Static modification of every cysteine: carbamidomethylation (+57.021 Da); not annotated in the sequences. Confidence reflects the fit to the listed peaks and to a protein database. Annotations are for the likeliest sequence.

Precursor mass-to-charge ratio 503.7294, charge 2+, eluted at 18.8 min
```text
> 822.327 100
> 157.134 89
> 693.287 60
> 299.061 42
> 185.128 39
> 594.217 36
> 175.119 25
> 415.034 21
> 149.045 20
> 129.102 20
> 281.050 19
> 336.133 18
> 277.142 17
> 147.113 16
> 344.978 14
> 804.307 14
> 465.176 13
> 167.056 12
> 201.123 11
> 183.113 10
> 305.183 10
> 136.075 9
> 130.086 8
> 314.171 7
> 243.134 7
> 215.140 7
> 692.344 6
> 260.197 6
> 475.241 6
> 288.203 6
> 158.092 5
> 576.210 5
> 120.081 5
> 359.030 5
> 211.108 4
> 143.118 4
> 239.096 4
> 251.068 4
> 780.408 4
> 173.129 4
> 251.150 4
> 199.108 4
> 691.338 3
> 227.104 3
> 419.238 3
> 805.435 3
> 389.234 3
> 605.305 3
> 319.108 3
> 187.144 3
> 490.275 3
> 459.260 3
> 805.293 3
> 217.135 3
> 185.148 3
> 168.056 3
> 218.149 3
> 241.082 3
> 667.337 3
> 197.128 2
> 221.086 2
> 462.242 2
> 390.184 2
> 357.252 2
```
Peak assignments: no assignments
Candidate peptides: none found

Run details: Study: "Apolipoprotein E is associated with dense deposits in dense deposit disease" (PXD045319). Sampled organism(s): Homo sapiens. The peptides result from digestion with trypsin.